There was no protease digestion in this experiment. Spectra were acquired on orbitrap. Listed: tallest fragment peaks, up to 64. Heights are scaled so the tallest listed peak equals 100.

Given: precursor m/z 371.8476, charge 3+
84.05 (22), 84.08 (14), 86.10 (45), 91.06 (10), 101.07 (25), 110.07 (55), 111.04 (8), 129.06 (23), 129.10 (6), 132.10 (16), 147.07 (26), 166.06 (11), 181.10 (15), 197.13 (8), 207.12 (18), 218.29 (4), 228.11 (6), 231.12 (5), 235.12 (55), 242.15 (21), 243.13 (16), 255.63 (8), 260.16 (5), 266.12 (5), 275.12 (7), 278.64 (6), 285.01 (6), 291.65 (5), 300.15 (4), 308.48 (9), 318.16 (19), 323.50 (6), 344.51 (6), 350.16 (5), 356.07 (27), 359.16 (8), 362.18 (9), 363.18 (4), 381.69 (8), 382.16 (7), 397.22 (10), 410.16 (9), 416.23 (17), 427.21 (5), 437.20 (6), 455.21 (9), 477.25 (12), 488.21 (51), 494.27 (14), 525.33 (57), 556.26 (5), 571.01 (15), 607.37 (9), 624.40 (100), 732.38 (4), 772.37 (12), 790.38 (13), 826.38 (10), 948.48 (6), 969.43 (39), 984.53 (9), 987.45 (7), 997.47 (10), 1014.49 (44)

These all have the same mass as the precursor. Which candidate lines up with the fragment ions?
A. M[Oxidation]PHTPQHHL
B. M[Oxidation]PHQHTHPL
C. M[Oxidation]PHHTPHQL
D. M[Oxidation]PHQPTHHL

It is C, M[Oxidation]PHHTPHQL. The number of matched b and y ions is 3 for A, 3 for B, 7 for C and 3 for D.

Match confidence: 99%
Peak labels: {"84.05": "imm Q-17", "86.10": "imm L/I", "101.07": "imm Q", "110.07": "imm H", "132.10": "y1", "181.10": "b2-64", "242.15": "y2-18", "243.13": "y2-17", "260.16": "y2", "318.16": "b3-64", "350.16": "b6-18^2+", "359.16": "b6^2+", "382.16": "b3", "397.22": "y3", "455.21": "b4-64", "477.25": "y4-17", "494.27": "y4", "556.26": "b5-64", "732.38": "y6", "790.38": "b7-64", "948.48": "y8-18"}